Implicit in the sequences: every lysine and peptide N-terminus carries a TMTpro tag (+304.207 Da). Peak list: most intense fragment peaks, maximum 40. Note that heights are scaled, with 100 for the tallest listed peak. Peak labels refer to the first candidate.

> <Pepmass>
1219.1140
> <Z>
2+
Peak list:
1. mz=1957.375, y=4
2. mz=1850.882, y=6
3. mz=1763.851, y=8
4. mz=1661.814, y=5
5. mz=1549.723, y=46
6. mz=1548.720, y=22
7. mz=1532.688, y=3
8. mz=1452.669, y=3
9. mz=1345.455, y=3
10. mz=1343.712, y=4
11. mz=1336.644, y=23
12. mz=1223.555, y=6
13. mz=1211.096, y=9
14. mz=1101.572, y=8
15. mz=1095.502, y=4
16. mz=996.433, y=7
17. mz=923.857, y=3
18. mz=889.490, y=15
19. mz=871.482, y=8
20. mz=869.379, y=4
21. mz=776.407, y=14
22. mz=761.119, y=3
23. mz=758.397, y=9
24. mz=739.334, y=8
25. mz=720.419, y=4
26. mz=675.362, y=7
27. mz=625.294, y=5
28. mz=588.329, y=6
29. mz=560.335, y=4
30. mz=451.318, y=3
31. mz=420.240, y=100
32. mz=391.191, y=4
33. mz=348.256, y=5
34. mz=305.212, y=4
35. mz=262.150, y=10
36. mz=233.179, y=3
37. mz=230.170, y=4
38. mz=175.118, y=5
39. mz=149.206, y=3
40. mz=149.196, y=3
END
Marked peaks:
mz,ion
175.118,y1 +R
262.150,y2 +S
391.191,y3 +E
625.294,y5 +FS
739.334,y6 +N
996.433,y8 +QE
1095.502,y9 +V
1223.555,y10 +Q
1336.644,y11 +I
1548.720,y13 +PD
1661.814,y14 +L
420.240,b1 +D
588.329,b3 +PA
675.362,b4 +S
776.407,b5 +T
889.490,b6 +L
1101.572,b8 +PD
758.397,b5-H2O
871.482,b6-H2O
560.335,a3
305.212,intact tag
What it could be:
  DPASTLPDIQVQENFSESR 0.99
Formula: C98[13C]7H166N26[15N]2O38; Calculated mass: 2436.2093 Da; Mass error: +1.7 ppm; Share of listed intensity explained: 69%; From protein: Protein AMBP (Ambp, Q07456); Order not shown by the fragments: P2-A3, P7-D8, Q12-E13, F15-S16

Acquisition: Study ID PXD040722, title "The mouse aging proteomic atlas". The sample was prepared from Mus musculus. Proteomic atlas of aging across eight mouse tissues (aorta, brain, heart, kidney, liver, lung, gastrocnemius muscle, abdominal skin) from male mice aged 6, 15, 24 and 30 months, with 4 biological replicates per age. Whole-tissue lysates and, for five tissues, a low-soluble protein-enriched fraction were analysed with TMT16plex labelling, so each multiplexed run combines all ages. Experimental condition: strain: C57BL/6J; genotype: wild type; mixed in run: ages 6, 15, 24 and 30 months. Cleavage enzyme: trypsin. MS instrument: Orbitrap Fusion Lumos.